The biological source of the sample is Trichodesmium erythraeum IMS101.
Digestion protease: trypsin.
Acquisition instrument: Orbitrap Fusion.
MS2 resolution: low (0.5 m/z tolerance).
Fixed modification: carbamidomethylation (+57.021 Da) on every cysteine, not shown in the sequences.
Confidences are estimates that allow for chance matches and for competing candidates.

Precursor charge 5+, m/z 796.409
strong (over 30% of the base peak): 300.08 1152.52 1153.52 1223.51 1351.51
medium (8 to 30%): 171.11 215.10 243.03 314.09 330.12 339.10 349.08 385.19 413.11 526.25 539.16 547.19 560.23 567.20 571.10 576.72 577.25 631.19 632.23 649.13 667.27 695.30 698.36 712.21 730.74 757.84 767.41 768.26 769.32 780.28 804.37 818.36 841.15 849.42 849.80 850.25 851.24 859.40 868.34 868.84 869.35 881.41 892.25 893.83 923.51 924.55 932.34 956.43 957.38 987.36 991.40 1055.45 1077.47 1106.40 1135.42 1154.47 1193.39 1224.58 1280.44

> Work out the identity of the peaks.
171.11 is b2, 300.08 is b3, 413.11 is b4, 526.25 is b5, 539.16 is b10^2, 560.23 is y5, 576.72 is y11^2, 631.19 is y6, 632.23 is y6 isotope, 757.84 is y14^2, 767.41 is b7, 768.26 is y7, 868.34 is y24^3, 869.35 is y8, 923.51 is b8, 956.43 is y9, 987.36 is y19^2, 1055.45 is y10, 1077.47 is b10, 1152.52 is y11, 1153.52 is y11 isotope, 1223.51 is y12, 1224.58 is y12 isotope, 1351.51 is y13

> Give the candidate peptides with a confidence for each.
1. VAEIIIQRPGDSPIQQCVSTSPSYQAPVSTHAGINTR (prob. 0.99)

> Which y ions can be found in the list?
y5, y6, y7, y8, y9, y10, y11, y12, y13, y14, y19 and y24.